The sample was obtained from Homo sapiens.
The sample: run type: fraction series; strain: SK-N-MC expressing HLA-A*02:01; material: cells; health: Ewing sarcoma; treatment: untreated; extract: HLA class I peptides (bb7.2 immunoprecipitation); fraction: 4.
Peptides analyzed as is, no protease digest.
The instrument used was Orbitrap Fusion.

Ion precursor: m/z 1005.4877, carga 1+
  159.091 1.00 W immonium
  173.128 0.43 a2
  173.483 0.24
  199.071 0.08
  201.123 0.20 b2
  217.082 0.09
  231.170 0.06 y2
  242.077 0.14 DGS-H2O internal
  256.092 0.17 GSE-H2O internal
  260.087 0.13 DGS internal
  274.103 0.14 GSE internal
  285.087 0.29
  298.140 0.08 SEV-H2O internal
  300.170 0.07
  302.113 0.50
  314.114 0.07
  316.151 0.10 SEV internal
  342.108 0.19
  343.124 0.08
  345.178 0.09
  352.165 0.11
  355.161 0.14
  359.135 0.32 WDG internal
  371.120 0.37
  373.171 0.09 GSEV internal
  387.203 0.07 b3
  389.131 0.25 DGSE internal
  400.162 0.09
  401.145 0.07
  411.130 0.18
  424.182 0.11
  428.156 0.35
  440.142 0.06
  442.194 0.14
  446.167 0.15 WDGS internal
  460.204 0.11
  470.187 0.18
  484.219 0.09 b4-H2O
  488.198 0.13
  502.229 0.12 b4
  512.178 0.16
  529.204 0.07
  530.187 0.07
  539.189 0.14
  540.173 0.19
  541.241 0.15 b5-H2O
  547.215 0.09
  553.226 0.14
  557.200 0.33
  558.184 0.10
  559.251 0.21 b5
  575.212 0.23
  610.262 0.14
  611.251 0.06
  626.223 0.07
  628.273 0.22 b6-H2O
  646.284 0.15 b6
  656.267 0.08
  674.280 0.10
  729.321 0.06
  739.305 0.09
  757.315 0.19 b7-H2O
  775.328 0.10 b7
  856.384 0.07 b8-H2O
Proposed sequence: SIWDGSEVL
Confidence: 99%
Formula: C45H68N10O16 | Monoisotopic mass: 1004.4815 Da | Precursor error: -1.0 ppm | Explained intensity: 44% | Source protein: Protein PAT1 homolog 1 (PATL1, Q86TB9) | Organism: Homo sapiens | Residues the ladder does not order: S1-I2, V8-L9